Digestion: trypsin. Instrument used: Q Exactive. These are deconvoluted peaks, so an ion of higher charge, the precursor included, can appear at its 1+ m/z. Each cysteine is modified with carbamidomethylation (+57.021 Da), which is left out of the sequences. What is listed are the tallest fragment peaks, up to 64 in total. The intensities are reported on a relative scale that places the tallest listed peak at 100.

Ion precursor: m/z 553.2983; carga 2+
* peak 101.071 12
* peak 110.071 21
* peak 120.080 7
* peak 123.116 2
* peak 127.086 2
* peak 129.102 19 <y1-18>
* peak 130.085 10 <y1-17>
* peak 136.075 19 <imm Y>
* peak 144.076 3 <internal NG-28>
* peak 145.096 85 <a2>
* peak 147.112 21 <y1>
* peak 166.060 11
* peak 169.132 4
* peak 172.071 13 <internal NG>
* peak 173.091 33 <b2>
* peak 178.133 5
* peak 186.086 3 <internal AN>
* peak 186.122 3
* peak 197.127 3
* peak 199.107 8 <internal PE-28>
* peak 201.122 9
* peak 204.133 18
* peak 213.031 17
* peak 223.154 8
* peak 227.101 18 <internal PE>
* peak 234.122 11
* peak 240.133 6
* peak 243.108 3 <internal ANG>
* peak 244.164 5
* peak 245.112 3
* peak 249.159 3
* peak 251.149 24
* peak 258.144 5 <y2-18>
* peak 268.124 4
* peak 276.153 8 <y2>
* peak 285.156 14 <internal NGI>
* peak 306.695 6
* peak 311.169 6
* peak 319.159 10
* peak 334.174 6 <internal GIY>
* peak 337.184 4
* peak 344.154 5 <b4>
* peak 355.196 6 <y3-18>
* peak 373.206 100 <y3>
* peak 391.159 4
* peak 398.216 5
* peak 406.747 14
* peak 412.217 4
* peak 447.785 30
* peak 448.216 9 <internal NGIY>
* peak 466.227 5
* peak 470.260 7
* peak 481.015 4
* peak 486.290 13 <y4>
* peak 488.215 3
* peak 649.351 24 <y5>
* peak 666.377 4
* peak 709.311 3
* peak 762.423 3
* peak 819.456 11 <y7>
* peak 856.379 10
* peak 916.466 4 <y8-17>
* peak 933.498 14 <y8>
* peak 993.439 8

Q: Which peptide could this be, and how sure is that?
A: TANGIYLPEK
Chance of being right: 0.99

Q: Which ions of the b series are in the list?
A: b2 and b4.

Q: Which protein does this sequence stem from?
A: Hsp10 protein (DASC09_005420, A0AAV5QEZ1, Saccharomycopsis crataegensis), residues 29 to 38.